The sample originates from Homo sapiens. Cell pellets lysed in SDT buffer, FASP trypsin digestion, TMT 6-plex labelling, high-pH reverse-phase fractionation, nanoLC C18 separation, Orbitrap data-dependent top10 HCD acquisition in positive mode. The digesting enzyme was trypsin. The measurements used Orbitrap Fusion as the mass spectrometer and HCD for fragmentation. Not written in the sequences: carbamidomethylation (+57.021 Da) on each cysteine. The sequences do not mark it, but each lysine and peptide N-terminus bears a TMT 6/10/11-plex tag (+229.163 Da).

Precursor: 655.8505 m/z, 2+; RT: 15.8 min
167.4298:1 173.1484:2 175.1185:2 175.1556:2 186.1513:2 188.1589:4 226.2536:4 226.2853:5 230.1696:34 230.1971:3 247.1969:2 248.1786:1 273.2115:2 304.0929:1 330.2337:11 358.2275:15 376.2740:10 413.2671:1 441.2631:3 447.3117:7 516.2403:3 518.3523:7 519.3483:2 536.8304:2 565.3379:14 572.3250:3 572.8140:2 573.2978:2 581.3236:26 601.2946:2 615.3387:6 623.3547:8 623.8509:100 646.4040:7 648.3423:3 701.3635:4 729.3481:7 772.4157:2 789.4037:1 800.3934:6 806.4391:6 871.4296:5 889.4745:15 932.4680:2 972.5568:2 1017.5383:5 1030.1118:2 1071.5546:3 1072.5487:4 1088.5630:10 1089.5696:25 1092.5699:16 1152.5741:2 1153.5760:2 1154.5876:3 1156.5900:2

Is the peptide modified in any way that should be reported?
Yes - oxidation on M2.

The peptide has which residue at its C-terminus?
Lysine [K].

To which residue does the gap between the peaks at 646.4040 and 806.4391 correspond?
Gap: 160.0351 | Match: cysteine (C) with carbamidomethylation | Residue mass: 160.0306

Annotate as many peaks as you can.
tag ion: 230.1696
a1: 330.2337
b1: 358.2275
y1: 376.2740
b2-CH4SO: 441.2631
y2: 447.3117
y3: 518.3523
b3-CH4SO: 601.2946
parent-CH4SO^2: 623.8509
y4: 646.4040
b4-CH4SO: 729.3481
y5-NH3: 789.4037
b5-CH4SO: 800.3934
y5: 806.4391
b6-CH4SO: 871.4296
y6-CH4SO: 889.4745

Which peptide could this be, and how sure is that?
QM[+15.9949]CQAAK
Chance of being right: 0.99

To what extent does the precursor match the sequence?
Error in ppm: -1.8 (calculated m/z 655.8517).

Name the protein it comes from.
Exosome RNA helicase MTR4 (MTREX, P42285), residues 1006 to 1012.

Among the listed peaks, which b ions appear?
b1.

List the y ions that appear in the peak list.
y1, y2, y3, y4 and y5.